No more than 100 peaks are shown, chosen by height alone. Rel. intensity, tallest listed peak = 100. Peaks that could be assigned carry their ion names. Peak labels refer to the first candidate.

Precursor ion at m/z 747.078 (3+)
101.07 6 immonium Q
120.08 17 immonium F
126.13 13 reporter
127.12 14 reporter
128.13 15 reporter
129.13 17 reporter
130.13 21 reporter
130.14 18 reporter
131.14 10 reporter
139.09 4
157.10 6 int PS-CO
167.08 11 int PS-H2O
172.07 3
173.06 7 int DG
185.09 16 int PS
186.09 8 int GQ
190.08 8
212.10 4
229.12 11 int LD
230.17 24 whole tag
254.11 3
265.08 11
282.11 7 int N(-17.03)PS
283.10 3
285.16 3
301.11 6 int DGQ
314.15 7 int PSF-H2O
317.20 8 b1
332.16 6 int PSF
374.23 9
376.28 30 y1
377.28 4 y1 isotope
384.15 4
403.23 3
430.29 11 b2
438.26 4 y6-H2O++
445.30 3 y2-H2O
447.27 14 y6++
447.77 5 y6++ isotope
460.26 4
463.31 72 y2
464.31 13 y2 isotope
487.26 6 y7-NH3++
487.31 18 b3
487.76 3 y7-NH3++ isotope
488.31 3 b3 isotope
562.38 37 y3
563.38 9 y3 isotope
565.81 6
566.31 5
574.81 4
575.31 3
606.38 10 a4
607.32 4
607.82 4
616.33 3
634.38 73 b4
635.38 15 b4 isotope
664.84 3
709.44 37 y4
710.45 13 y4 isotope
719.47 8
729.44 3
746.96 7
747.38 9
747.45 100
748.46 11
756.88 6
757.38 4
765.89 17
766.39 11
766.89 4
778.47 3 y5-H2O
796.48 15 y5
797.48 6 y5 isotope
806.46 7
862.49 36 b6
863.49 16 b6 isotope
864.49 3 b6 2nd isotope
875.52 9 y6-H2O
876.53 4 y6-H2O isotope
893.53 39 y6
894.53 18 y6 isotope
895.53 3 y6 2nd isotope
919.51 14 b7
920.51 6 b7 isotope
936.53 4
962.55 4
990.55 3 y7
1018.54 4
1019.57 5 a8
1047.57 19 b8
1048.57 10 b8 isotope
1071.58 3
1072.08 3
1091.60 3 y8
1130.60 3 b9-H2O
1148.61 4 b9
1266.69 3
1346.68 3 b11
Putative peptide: (+229.16)-SLGFLDGQTTN(-17.03)PSFVSK(+229.16)
How sure: highly likely, 90%
Elemental formula: C96[13C]8H161N21[15N]2O31; Monoisotopic mass: 2238.1938 Da; Intensity explained: 74%; Bonds covered: 15 of 16; Stretches of unproven order: L5-D6

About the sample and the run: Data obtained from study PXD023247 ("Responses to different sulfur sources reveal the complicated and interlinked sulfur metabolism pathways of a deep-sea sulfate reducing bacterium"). The sample was sourced from Oceanidesulfovibrio marinus. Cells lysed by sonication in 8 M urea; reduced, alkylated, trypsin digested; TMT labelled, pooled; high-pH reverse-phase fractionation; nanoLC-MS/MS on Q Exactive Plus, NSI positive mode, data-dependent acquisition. Sample details: run type: fraction series; strain: CS1; material: cells. Cleavage enzyme: trypsin. Measured on Q Exactive Plus (HCD).